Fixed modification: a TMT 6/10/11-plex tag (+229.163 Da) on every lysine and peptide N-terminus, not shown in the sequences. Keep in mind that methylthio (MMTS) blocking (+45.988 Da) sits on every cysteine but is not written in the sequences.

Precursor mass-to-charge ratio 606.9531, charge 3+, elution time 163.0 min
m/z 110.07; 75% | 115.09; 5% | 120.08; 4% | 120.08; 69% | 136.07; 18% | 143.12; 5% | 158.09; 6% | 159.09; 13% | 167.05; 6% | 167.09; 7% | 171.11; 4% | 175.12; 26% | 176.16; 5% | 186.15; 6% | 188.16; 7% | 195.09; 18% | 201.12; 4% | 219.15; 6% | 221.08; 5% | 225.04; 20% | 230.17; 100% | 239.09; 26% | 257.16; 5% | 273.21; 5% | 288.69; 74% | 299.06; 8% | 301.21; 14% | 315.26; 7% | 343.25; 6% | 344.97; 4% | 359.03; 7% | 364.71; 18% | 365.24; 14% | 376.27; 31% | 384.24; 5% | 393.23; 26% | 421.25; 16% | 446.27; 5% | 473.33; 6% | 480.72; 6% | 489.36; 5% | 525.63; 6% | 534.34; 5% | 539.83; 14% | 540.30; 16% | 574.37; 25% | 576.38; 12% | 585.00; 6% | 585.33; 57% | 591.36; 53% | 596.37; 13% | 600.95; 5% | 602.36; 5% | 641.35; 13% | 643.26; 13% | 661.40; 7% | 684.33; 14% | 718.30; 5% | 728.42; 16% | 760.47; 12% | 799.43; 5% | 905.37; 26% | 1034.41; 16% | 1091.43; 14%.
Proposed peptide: YFTCDEGHGIFVR 0.99
Modified residues: only the fixed ones; Elemental formula: C79[13C]4H120N19[15N]O22S2; Theoretical neutral mass: 1817.8432 Da; Mass error: -3.1 ppm; Precursor neutral mass: 1817.837 Da; Order not fixed by the main ion series: C4-D5, F11-V12
Ion assignments:
110.07 imm(H)
120.08 imm(F)
136.07 imm(Y)
143.12 int. GI-CO
158.09 y1-NH3
167.09 int. GH-CO
171.11 int. GI
175.12 y1
195.09 int. GH
230.17 intact tag
257.16 y2-NH3
364.71 y6 2+
365.24 a1
393.23 b1
421.25 y3
534.34 y4
540.30 b2
591.36 y5
600.95 p-H2O 3+
641.35 b3
643.26 b9 2+
728.42 y6
905.37 b5
1034.41 b6
1091.43 b7

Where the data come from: Organisms in this study: Mus musculus and Rattus norvegicus. Peptides were generated by digestion with trypsin. These spectra were measured on Q Exactive HF.